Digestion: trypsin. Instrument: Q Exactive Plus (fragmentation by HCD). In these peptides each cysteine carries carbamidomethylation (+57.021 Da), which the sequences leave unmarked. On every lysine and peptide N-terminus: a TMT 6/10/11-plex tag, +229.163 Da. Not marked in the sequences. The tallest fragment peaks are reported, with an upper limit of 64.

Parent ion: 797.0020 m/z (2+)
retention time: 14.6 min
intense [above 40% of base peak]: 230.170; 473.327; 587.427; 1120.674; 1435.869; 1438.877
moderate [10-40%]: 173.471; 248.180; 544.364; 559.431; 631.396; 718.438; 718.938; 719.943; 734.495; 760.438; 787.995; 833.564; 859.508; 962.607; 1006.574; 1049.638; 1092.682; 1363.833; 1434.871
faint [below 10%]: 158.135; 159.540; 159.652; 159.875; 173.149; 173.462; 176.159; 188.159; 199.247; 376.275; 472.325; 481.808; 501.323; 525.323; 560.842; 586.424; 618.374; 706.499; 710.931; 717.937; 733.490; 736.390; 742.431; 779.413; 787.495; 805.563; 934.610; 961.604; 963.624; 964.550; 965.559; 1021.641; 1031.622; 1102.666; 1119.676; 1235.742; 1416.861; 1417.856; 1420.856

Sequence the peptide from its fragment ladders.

A neutral mass of 1591.989 Da follows from the precursor at m/z 797.0020 with charge 2+.

The y series is read from the C-terminus and starts from water plus a proton (19.018):
y1 376.275: +357.257 = K(+229.16)
y2 473.327: +97.052 = P
y3 544.364: +71.037 = A
y4 631.396: +87.032 = S
y5 760.438: +129.042 = E
y6 859.508: +99.070 = V
y7 1006.574: +147.066 = F
Final y -> MH+: 586.42 = K(+229.16) with the terminal +229.16

b ladder from the N-terminus, baseline proton = 1.007:
b1 587.427: +586.420 = K(+229.16) with the terminal +229.16
b2 734.495: +147.068 = F
b3 833.564: +99.069 = V
b4 962.607: +129.043 = E
b5 1049.638: +87.031 = S
b6 1120.674: +71.036 = A
Remainder from the last b ion to MH+ minus water: 454.31 = a gap that could be K(+229.16) + P

So the match is KFVESAPK, and its mass works out to 1591.991 Da.

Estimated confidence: confident, 99%
Matched peaks: 230.170 intact tag; 376.275 y1; 473.327 y2; 481.808 b4++; 525.323 b5++; 544.364 y3; 559.431 a1; 560.842 b6++; 587.427 b1; 631.396 y4; 706.499 a2; 734.495 b2; 742.431 y5-H2O; 760.438 y5; 787.995 parent-H2O++; 805.563 a3; 833.564 b3; 859.508 y6; 934.610 a4; 962.607 b4; 1006.574 y7; 1021.641 a5; 1031.622 b5-H2O; 1049.638 b5; 1092.682 a6; 1102.666 b6-H2O; 1120.674 b6